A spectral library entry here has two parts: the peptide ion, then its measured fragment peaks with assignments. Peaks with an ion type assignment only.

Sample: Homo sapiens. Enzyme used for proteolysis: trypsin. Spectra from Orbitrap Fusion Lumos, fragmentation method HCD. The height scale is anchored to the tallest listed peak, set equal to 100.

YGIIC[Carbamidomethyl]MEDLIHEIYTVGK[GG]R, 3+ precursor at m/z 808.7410
1216.6379,68 (y9)
1079.5873,30 (y8)
1046.5270,87 (y16++ isotope)
1046.0177,52 (y16++)
989.4800,100 (y15++)
950.5499,38 (y7)
909.4479,33 (y14++)
837.4559,28 (y6)
608.8261,20 (y9++)
474.2783,19 (y3)
334.1778,51 (b3)
221.0916,53 (b2)
Confidence: firm